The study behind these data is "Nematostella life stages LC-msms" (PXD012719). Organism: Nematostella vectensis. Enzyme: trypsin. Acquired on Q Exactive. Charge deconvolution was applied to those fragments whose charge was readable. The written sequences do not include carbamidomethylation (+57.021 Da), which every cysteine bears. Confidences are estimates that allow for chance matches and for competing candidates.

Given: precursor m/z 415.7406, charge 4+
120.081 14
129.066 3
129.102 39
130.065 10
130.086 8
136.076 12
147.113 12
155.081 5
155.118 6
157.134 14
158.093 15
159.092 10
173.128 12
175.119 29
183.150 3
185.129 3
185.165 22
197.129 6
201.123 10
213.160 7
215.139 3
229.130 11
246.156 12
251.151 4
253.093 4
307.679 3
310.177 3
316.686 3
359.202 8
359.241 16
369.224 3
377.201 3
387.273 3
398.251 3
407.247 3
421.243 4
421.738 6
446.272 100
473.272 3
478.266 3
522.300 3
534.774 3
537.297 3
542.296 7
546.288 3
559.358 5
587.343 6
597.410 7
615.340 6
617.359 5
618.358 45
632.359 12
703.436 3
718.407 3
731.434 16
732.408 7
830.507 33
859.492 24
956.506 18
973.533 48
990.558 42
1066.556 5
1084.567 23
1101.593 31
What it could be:
  QIRPHVQNQISIAR (confident)
Modifications: none; Monoisotopic mass: 1658.9329 Da; Mass error: +0.3 ppm; Intensity explained: 55%; Protein: CNNM transmembrane domain-containing protein (NEMVEDRAFT_v1g219848, A7SZ75); Position in protein: 370-383; Protein's organism: Nematostella vectensis; Neutral mass: 1658.933 Da; Residues the ladder does not order: Q1-R3, P4-H5
Marked peaks: 175.12 y1 | 246.16 y2 | 359.24 y3 | 446.27 y4 | 559.36 y5 | 398.25 b3 | 632.36 b5 | 316.69 b5²⁺ | 731.43 b6 | 859.49 b7 | 973.53 b8 | 1101.59 b9 | 158.09 y1-NH3 | 229.13 y2-NH3 | 615.34 b5-NH3 | 307.68 b5-H2O²⁺ | 421.24 b7-H2O²⁺ | 421.74 b7-NH3²⁺ | 956.51 b8-NH3 | 478.27 b8-H2O²⁺ | 1084.57 b9-NH3 | 542.30 b9-H2O²⁺ | 703.44 a6 | 157.13 int. IA-CO | 173.13 int. IS-CO | 185.13 int. IA | 201.12 int. IS